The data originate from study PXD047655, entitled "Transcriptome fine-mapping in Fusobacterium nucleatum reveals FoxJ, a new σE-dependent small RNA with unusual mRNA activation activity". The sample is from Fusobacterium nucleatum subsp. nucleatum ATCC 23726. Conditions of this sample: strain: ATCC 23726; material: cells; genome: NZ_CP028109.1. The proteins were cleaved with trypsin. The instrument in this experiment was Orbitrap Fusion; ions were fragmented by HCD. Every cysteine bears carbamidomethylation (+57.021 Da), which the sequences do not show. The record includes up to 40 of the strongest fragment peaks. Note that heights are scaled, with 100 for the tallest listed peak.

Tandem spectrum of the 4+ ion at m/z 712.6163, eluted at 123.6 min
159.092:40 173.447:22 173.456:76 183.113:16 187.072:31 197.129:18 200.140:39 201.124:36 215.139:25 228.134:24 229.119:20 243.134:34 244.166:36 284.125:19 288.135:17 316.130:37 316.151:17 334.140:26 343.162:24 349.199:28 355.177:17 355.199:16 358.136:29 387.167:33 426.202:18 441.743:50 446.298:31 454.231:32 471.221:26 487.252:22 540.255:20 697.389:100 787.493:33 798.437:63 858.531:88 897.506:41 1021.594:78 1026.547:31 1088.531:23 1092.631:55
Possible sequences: {"GANDIIEIEVDPAWANLEVTPLNEPK": 0.90}
PTMs: none
Formula: C127H199N31O43
Theoretical neutral mass: 2846.4338 Da
Precursor error: +0.8 ppm
Cleavages seen: 8 of 25
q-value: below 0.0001
Neutral mass: 2846.436 Da
Order not shown by the fragments: G1-D4, I6-L17, P21-L22, N23-E24, P25-K26
Fragment assignments:
y6: 697.389
y7: 798.437
y8: 897.506
Imm-W: 159.092
y2: 244.166
int(PLNE): 454.231
y9: 1026.547
b4: 358.136
y6++: 349.199
b5: 471.221
int(NDI): 343.162
y4: 487.252
int(PAWAN): 540.255
int(DPA): 284.125
int(PAW): 355.177
y3-H2O: 355.199
Another precursor seems to contribute: EGFAYADLISLVK [z=2] - b2 187.072, b3 334.140, y4 446.298, y7 787.493, y8 858.531, y9 1021.594, y10 1092.631